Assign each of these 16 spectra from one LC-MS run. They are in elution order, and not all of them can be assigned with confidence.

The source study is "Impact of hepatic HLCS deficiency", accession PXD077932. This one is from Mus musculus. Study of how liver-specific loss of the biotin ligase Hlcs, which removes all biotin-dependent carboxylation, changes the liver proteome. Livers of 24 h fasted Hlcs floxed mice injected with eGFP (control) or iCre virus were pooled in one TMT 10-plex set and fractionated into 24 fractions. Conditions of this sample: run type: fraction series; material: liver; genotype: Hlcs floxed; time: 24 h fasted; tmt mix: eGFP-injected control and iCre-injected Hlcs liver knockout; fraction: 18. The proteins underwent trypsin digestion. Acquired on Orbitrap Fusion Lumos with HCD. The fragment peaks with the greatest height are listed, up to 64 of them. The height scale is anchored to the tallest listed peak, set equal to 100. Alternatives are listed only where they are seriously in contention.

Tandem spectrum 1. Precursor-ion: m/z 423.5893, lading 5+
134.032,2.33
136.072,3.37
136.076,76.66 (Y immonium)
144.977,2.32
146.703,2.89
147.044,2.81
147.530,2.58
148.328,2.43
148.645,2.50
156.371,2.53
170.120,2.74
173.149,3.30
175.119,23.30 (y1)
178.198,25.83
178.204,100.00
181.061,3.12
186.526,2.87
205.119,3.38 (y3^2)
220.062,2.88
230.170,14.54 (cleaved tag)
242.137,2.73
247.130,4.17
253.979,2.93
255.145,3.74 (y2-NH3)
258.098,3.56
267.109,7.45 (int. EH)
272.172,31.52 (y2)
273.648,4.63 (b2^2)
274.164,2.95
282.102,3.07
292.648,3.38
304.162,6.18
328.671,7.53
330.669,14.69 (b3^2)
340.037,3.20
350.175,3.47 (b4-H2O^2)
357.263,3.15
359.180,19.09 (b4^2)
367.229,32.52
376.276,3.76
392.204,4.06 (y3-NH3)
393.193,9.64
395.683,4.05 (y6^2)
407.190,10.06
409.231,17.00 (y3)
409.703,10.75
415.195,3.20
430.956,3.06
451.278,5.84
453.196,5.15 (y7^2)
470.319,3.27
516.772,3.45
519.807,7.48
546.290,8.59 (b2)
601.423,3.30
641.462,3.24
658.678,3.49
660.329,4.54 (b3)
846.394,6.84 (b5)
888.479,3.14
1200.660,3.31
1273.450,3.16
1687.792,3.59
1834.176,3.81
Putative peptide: [TMT6plex]-H[Oxidation]YNGEAYEDDEHHPR, probability 0.35

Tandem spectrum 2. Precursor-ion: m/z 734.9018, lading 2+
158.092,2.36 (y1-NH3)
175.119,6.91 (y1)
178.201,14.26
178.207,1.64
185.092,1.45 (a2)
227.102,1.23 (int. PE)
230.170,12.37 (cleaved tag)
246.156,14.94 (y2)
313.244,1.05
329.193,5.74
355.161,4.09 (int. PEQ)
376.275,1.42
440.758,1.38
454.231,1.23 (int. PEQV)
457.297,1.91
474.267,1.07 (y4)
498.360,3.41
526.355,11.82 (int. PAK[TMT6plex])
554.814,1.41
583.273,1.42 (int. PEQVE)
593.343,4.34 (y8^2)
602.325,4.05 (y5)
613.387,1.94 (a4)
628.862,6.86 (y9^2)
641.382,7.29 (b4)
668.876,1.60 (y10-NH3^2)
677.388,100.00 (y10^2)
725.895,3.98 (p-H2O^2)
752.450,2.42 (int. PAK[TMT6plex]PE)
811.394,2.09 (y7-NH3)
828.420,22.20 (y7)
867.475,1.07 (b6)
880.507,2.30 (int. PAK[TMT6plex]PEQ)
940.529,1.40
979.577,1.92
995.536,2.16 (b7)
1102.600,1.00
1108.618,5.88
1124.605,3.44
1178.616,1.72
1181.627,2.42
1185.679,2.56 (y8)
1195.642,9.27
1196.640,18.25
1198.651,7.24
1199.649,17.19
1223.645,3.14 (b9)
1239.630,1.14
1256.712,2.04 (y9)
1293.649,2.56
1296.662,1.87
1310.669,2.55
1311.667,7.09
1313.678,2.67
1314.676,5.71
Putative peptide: DPAK[TMT6plex]PEQVEAR, probability 0.99

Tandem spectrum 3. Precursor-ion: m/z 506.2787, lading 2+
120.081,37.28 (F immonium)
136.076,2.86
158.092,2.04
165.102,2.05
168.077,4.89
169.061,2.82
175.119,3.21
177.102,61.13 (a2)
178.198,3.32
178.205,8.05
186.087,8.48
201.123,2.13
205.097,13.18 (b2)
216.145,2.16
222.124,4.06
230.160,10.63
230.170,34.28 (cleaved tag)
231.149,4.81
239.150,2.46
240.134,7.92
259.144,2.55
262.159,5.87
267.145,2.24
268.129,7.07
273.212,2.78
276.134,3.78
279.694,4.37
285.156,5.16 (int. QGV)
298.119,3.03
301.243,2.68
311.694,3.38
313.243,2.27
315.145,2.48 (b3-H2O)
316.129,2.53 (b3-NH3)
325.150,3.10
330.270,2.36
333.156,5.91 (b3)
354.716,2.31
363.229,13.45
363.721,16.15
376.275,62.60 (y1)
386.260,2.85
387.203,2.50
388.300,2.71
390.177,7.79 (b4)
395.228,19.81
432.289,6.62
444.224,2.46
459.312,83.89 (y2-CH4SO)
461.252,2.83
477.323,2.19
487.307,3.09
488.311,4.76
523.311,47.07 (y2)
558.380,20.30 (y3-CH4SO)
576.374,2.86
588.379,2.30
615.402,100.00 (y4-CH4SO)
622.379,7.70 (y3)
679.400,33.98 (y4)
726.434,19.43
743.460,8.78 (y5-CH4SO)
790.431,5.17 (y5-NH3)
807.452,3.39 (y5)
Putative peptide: GFQGVM[Oxidation]K[TMT6plex], probability 0.99

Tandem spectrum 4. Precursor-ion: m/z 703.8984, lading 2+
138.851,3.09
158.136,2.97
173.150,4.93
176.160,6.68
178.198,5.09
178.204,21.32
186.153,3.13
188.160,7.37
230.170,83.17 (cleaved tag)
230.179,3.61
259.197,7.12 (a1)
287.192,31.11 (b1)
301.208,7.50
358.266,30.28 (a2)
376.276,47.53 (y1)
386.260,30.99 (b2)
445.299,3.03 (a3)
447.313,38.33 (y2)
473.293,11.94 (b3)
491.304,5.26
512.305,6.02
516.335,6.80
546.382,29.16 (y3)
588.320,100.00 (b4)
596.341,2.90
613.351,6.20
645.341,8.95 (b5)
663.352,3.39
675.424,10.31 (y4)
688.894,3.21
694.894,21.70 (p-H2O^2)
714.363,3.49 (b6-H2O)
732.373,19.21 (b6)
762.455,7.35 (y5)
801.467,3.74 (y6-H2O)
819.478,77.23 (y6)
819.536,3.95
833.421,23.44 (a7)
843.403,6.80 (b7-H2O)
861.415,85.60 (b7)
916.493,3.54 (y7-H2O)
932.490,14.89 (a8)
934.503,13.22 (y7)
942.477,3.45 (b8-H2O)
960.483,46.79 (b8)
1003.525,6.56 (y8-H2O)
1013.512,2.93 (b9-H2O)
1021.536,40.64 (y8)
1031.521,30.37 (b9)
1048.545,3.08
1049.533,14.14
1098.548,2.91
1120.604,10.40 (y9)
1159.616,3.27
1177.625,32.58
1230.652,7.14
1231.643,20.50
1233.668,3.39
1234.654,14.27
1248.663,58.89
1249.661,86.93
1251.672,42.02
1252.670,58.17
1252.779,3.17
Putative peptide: [TMT6plex]-GVSDGSEVAK[TMT6plex], probability 0.99

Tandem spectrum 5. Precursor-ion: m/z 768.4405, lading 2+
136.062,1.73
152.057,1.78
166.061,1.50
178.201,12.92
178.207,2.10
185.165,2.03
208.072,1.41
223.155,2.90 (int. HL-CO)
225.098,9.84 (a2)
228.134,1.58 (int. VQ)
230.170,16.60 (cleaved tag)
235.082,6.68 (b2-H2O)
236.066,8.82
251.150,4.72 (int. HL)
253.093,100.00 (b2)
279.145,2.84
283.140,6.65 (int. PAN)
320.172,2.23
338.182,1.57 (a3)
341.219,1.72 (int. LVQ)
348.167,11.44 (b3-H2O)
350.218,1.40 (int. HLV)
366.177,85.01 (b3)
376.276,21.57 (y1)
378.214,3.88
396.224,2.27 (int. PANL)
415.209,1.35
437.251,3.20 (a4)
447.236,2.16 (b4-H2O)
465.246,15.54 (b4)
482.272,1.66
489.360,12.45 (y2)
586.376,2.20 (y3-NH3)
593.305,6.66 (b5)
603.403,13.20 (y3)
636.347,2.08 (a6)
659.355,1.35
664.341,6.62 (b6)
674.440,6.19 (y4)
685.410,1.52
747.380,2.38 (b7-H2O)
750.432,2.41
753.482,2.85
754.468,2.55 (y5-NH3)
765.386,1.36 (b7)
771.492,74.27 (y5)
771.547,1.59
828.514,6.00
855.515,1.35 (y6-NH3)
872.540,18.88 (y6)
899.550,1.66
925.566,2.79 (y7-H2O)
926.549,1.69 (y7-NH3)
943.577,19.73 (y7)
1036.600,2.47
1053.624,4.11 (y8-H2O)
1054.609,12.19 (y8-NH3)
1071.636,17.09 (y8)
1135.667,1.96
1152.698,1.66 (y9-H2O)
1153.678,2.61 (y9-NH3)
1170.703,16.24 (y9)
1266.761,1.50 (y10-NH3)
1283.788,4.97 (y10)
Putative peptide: DHLVQATPANLK[TMT6plex], probability 0.99

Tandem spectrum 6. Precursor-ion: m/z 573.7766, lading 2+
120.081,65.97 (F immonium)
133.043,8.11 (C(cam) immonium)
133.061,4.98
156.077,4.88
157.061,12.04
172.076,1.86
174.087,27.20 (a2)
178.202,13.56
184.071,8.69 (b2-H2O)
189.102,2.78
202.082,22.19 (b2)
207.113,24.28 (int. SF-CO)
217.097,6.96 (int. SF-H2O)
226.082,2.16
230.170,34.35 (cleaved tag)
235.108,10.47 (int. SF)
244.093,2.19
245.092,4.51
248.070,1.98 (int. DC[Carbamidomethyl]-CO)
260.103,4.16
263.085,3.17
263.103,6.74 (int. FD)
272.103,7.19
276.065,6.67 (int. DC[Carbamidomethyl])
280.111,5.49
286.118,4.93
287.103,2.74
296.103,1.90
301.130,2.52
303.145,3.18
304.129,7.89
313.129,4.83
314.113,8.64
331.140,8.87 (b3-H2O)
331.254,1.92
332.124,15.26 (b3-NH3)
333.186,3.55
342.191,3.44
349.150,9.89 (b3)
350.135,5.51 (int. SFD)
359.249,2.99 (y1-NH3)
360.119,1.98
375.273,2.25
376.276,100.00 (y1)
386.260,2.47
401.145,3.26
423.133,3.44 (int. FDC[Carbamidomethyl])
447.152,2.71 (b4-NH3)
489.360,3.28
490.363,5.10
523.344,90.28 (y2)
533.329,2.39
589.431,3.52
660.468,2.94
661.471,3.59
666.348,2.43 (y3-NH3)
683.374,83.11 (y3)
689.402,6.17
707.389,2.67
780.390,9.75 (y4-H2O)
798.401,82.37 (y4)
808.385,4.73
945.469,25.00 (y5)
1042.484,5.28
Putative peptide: NSFDC[Carbamidomethyl]FK[TMT6plex], probability 0.98

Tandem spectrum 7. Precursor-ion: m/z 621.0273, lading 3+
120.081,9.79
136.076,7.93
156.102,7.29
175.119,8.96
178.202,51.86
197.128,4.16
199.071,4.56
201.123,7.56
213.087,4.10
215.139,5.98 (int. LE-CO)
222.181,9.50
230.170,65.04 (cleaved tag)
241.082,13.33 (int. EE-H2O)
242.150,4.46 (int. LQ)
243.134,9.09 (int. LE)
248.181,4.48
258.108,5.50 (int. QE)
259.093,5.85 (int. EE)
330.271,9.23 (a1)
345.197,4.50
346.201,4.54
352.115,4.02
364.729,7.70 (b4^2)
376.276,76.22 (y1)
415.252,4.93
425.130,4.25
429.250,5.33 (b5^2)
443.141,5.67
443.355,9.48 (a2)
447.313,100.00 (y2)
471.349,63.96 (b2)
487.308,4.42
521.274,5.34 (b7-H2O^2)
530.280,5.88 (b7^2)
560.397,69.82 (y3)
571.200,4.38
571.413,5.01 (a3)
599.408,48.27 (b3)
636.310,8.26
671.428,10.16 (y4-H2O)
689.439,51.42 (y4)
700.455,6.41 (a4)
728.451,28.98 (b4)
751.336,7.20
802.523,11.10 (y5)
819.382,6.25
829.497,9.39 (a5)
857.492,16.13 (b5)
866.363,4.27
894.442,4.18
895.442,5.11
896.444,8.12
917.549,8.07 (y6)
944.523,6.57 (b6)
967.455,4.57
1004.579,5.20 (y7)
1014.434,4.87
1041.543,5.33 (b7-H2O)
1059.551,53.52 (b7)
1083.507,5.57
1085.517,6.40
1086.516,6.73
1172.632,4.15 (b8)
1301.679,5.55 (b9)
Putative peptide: K[TMT6plex]LQEESDLELAK[TMT6plex], probability 0.98

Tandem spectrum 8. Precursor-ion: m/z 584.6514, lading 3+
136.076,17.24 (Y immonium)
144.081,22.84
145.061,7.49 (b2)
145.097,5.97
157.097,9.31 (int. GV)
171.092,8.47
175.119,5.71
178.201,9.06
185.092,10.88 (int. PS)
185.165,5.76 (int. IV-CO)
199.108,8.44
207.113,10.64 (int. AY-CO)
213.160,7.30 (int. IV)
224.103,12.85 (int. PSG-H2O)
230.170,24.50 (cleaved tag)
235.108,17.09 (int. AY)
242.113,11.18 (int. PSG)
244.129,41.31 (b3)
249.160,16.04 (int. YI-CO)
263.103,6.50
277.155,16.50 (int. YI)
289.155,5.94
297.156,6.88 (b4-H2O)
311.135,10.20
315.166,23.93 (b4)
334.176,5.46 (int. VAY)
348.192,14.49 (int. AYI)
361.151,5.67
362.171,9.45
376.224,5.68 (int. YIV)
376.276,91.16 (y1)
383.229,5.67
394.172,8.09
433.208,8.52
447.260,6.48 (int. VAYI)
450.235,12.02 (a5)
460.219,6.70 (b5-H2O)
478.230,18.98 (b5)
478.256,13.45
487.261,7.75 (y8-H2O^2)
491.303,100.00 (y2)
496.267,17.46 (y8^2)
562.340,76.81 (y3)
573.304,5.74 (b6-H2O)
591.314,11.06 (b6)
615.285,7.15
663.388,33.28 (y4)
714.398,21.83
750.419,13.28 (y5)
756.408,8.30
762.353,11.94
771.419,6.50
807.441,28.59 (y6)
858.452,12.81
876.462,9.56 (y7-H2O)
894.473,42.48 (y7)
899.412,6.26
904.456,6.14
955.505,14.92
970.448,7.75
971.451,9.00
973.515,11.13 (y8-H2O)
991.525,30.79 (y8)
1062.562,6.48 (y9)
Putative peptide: SGVAYIVAPSGSTADK[TMT6plex], probability 0.99

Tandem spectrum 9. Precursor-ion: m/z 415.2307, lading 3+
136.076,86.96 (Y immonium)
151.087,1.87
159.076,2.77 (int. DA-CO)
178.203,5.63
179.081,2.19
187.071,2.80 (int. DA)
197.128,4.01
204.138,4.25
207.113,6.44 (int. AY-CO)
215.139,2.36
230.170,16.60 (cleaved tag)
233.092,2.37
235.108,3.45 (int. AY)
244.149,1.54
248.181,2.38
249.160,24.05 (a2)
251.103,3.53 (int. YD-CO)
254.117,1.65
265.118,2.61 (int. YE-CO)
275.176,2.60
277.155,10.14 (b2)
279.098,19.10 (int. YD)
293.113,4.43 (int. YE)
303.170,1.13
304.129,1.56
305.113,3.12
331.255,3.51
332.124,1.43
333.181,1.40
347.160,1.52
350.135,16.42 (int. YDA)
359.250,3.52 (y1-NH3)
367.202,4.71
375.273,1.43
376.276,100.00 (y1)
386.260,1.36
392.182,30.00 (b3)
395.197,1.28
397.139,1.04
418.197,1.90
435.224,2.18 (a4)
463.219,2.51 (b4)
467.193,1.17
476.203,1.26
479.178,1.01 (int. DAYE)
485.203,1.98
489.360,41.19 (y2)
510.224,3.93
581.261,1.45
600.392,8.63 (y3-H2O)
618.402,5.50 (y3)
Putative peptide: LYDAYELK[TMT6plex], probability 0.99

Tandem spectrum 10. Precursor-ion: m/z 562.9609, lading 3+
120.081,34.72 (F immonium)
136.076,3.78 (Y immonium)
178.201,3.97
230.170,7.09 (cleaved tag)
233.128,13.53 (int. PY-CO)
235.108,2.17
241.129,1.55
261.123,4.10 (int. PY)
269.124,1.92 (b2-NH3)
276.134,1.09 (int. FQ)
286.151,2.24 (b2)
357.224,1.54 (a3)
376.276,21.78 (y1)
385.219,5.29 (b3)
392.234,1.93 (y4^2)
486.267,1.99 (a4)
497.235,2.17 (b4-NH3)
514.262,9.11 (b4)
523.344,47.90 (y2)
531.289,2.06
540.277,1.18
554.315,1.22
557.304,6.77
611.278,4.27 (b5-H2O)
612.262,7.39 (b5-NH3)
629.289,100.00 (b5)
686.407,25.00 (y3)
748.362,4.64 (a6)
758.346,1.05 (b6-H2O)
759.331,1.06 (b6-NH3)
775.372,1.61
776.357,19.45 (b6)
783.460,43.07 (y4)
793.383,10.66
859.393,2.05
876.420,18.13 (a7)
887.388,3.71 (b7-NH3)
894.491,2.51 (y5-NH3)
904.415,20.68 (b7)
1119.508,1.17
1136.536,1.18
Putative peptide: REVEDFQPYFK[TMT6plex], probability 0.99

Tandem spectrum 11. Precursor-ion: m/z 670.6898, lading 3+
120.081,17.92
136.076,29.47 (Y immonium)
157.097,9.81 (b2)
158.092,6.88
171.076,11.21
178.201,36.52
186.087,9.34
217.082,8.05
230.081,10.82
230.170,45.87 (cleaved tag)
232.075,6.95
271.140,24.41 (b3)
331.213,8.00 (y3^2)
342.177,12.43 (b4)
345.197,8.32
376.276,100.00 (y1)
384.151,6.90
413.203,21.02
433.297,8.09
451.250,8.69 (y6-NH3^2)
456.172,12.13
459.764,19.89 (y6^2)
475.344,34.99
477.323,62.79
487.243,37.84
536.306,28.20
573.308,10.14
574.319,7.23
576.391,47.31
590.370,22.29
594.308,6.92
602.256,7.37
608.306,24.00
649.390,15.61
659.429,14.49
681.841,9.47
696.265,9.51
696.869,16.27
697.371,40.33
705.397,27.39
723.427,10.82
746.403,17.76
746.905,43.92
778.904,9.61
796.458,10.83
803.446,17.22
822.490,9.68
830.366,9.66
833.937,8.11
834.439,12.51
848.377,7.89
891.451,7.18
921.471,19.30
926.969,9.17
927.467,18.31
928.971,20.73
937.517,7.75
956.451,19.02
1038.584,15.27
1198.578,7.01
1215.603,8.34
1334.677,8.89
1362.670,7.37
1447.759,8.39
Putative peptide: GVNAIVYM[Oxidation]IDAADREK[TMT6plex], probability 0.55

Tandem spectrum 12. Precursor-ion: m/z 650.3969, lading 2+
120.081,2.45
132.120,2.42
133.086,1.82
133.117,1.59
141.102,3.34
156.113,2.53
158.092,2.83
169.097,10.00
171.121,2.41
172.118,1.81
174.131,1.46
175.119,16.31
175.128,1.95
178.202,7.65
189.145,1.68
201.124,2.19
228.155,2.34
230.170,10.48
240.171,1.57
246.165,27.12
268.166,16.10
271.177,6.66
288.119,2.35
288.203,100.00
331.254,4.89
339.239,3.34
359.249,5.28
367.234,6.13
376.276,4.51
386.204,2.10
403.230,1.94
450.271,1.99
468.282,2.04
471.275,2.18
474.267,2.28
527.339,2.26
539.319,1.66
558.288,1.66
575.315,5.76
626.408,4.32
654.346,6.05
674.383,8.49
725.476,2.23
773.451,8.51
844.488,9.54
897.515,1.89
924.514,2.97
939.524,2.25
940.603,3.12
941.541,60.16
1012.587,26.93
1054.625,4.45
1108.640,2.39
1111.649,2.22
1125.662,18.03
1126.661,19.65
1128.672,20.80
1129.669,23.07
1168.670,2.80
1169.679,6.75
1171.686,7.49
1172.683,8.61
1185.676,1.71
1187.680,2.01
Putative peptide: none found

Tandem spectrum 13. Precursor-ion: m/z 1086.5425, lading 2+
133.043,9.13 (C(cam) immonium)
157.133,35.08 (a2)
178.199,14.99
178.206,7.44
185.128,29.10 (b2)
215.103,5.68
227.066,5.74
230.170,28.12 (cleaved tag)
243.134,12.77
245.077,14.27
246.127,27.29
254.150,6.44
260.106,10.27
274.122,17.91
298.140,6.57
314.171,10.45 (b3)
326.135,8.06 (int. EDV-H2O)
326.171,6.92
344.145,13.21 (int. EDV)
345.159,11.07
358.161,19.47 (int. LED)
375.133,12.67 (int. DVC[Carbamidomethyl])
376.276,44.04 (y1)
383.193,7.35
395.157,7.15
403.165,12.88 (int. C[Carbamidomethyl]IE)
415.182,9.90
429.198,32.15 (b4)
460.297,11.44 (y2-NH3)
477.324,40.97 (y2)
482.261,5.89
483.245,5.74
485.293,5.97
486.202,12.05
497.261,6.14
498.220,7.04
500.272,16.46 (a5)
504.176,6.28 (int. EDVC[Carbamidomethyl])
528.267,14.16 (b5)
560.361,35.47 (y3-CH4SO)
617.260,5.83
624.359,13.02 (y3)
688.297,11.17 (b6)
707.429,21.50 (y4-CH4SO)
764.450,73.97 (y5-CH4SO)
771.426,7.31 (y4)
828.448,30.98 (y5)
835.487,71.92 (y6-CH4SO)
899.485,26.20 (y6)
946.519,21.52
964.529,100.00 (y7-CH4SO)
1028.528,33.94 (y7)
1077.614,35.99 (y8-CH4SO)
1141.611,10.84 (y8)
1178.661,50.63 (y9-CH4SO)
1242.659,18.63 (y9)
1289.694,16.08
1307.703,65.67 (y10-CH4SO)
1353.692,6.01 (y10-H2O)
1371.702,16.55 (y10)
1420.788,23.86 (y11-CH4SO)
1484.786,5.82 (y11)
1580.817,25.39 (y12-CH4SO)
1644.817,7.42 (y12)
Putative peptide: ALEDVC[Carbamidomethyl]IETIEAGFM[Oxidation]TK[TMT6plex], probability 0.99

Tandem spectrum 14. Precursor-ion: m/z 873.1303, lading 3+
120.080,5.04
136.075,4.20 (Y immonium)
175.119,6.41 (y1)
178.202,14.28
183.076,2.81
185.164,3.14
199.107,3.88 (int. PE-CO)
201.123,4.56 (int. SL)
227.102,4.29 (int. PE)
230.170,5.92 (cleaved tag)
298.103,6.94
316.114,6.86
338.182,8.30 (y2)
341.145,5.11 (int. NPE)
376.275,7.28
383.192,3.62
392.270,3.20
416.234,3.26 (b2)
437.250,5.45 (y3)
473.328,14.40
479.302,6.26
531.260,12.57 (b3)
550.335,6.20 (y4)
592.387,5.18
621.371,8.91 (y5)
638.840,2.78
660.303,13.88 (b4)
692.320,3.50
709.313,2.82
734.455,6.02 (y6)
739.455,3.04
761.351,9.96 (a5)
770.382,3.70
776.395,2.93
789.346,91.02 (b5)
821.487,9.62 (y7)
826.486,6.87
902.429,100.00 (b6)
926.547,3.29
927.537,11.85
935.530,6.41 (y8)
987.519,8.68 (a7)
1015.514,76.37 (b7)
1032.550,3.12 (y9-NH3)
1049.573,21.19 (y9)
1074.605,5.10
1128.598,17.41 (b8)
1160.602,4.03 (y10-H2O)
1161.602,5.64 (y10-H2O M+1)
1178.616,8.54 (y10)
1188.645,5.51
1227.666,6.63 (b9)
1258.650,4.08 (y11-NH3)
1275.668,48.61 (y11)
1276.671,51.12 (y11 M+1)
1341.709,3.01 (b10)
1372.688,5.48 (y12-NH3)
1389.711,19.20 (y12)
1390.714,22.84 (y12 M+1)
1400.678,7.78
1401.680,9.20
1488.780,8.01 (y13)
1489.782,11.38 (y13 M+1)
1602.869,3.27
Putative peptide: [TMT6plex]-GEDEELLIVNPENNSLALVYR selected as M+1, probability 0.99

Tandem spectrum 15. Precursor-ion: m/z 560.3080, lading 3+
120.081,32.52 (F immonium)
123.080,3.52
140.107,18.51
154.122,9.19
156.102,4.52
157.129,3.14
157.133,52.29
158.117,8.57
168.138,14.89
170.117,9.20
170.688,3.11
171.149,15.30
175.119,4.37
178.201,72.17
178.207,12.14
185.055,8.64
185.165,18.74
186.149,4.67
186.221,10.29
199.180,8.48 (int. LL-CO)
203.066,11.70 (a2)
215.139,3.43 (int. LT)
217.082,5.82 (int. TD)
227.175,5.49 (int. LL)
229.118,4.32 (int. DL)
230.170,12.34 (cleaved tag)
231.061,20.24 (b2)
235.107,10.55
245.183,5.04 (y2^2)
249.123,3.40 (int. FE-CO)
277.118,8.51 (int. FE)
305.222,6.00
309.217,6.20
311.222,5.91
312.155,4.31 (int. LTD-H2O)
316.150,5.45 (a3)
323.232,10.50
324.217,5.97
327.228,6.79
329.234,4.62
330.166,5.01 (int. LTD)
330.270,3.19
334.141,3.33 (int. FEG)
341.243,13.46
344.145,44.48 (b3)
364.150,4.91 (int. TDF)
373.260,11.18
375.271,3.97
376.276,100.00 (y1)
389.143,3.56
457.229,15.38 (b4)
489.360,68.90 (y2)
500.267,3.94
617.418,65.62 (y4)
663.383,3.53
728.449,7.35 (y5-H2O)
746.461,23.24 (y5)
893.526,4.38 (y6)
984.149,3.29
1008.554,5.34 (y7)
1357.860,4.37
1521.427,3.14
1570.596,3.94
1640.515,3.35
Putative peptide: DDLLLTDFEGALK[TMT6plex], probability 0.99

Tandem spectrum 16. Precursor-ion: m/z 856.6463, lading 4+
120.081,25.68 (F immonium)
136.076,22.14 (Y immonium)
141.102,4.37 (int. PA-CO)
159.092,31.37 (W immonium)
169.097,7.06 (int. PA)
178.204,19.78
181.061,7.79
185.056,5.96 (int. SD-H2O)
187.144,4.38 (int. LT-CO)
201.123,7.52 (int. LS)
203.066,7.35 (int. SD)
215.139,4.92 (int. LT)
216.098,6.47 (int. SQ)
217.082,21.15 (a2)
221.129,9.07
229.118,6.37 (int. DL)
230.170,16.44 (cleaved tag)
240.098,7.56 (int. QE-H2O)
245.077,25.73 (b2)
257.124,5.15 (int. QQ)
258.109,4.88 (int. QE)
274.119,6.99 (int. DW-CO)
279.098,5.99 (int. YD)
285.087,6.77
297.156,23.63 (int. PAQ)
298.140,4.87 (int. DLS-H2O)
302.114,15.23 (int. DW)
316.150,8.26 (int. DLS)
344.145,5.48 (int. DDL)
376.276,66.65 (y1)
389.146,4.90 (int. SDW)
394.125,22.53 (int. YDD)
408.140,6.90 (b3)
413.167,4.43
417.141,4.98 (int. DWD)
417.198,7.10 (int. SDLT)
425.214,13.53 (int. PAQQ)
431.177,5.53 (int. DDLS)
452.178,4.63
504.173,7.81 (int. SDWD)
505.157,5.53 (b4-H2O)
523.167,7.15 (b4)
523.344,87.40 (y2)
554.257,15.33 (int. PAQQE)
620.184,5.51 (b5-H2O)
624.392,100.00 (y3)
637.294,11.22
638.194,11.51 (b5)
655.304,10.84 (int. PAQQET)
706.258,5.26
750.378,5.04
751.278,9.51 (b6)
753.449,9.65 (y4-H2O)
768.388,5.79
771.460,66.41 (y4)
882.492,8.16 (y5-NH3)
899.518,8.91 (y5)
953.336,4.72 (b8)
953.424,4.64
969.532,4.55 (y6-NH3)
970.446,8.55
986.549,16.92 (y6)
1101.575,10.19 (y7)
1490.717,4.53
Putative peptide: DEYDDLSDLTPAQQETLSDWDSQFTFK[TMT6plex], probability 0.99